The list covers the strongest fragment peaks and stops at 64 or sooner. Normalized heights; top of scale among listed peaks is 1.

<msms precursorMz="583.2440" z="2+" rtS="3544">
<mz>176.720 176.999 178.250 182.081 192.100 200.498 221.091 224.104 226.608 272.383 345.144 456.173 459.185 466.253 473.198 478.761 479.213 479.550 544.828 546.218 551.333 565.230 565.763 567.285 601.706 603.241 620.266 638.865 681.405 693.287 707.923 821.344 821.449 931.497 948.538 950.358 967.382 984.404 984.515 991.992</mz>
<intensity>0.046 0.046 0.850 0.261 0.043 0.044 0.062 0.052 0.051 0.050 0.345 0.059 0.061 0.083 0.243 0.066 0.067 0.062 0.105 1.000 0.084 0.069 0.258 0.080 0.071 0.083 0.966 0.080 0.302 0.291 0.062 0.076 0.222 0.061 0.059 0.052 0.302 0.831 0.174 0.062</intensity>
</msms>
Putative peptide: VSDGNFSNYY
Probability: 99%
Mods: none
Elemental formula: C52H68N12O19
Error: +0.9 ppm
Share of listed intensity explained: 58%
Backbone bonds with an ion: 5 of 9
Stretches of unproven order: V1-N5
Fragment matches:
| m/z | ion |
|---|---|
| 182.081 | y1 |
| 345.144 | y2 |
| 456.173 | b5-NH3 |
| 459.185 | y3 |
| 473.198 | b5 |
| 546.218 | y4 |
| 603.241 | b6-NH3 |
| 620.266 | b6 |
| 693.287 | y5 |
| 821.344 | b8 |
| 967.382 | b9-NH3 |
| 984.404 | b9 |

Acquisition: Material from Homo sapiens was analysed. Sample details: material: CD34-enriched hematopoietic progenitor cells from mobilized blood; clinical group: benign (no hematological malignancy); extract: HLA class I peptides (W6/32 immunoaffinity); method: nano-LC-MS/MS, Orbitrap Fusion Lumos, CID, positive. The spectra come from peptides that were not subjected to protease digestion. Fragmentation = CID.